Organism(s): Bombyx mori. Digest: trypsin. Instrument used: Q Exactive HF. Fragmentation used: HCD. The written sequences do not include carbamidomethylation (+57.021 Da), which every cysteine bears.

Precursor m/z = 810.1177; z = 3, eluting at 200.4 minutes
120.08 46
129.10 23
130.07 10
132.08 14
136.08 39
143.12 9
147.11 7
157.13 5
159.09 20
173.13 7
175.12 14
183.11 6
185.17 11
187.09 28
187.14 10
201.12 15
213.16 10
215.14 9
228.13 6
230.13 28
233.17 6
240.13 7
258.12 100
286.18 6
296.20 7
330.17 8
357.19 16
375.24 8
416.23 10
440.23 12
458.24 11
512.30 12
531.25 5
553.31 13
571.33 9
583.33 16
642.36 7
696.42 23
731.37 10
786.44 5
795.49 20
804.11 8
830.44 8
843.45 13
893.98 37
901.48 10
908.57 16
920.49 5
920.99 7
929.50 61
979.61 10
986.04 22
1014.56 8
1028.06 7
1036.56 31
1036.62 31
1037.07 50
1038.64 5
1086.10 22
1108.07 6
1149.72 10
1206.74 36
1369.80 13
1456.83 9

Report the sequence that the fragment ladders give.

For precursor m/z 810.1177 and charge 3+: neutral mass 2427.331 Da.

Reading from the C-terminal end, the y series starts at water plus a proton (19.018):
y1 175.12: +156.10 = R
y3 375.24: +200.12 = a gap that could be L/I + S, or T + V
y4 512.30: +137.06 = H
y5 583.33: +71.03 = A
y6 696.42: +113.09 = L/I
y7 795.49: +99.07 = V
y8 908.57: +113.08 = L/I
y9 979.61: +71.04 = A
y10 1036.62: +57.01 = G
y11 1149.72: +113.10 = L/I
y12 1206.74: +57.02 = G
y13 1369.80: +163.06 = Y
y14 1456.83: +87.03 = S
Between the last y ion and the whole peptide (MH+): 971.51 = an open gap

We read the b series from the N-terminus, starting from a proton (1.007):
b2 258.12: +257.11 = a gap that could be A + W, or E + Q
b3 357.19: +99.07 = V
b4 458.24: +101.05 = T
b5 571.33: +113.09 = L/I
b6 642.36: +71.03 = A

From b 642.36, y 1456.83 and the neutral mass: 330.16 = an open gap

What the steps support is {257.11}VTLA{330.16}SYGLGALVLAH{200.12}R; they leave the rest open. L is written for L/I.

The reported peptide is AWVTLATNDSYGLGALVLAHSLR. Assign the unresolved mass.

Gap 257.11 -> AW (257.116)
Gap 330.16 -> TND (330.118)
Gap 200.12 -> SL (200.116)
Its calculated mass is 2427.291 Da, and the precursor gives 2427.331.

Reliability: firm, 99%
Assigned peaks: 258.12: b2; 929.50: y18²⁺; 1037.07: y20²⁺ isotope; 136.08: Imm-Y; 893.98: y17²⁺; 1206.74: y12; 1036.62: y10; 1036.56: y20²⁺; 230.13: a2; 696.42: y6; 1086.10: y21²⁺; 986.04: y19²⁺; 795.49: y7; 159.09: Imm-W; 583.33: y5; 908.57: y8; 357.19: b3; 201.12: int. VT; 175.12: y1; 553.31: b5-H2O; 843.45: y16²⁺; 1369.80: y13; 512.30: y4; 440.23: b4-H2O; 458.24: b4; 185.17: int. LV-CO; 1149.72: y11; 187.14: int. TL-CO; 979.61: y9; 213.16: int. LV; 215.14: int. TL; 1456.83: y14; 571.33: b5; 804.11: prec-H2O³⁺; 375.24: y3; 642.36: b6; 920.99: y18-NH3²⁺; 173.13: int. VT-CO; 1028.06: y20-NH3²⁺; 228.13: int. GLG; 183.11: int. VT-H2O; 286.18: int. TLA; 920.49: y18-H2O²⁺; 786.44: y15²⁺